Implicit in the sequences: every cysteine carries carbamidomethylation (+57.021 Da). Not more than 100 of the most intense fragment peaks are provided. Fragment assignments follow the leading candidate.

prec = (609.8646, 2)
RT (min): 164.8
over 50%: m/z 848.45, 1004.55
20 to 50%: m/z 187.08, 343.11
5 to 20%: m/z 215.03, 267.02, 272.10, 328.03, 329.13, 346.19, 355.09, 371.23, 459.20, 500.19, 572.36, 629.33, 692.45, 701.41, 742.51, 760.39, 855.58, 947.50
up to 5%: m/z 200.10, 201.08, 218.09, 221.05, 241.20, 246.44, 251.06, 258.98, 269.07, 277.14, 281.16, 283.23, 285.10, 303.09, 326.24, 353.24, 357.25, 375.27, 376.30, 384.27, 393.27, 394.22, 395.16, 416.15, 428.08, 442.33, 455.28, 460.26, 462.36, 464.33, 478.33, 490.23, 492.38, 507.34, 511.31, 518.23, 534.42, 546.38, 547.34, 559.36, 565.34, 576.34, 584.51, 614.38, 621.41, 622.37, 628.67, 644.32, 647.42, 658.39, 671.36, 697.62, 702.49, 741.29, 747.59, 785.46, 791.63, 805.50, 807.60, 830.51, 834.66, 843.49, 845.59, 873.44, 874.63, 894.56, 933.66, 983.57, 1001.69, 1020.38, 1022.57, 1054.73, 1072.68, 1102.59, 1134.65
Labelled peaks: y2 218.09, y3 346.19, y4 459.20, y5 572.36, y6 701.41, y7 848.45, y8 947.50, y9 1004.55, b2 215.03, b3 272.10, b4 371.23, b5 518.23, b6 647.42, b7 760.39, b8 873.44, y2-H2O 200.10, y3-NH3 329.13, b4-H2O 353.24, b5-H2O 500.19, b6-H2O 629.33, b7-H2O 742.51, b8-H2O 855.58, b9-H2O 983.57, a2 187.08, a4 343.11, y4 iso1 460.26, y6 iso1 702.49
Sequence: TLGVFELLQAK
Certainty: near certain
Lower-ranked matches: none in contention
Monoisotopic mass: 1217.7020 Da
Precursor mass error: +10.4 ppm
Share of listed intensity explained: 74%
Cleavages seen: 8 of 10
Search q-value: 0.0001
Neutral mass: 1217.715 Da

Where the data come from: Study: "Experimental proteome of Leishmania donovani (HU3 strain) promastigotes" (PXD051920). Taxon: Leishmania donovani. Sample details: strain: HU3; material: promastigote cells; time: mid-logarithmic growth phase; medium: RPMI with 10% fetal bovine serum and hemin. Proteolysis: trypsin. Data acquired on LTQ Orbitrap Velos. Fragments were measured at unit resolution, so match them within 0.5 m/z.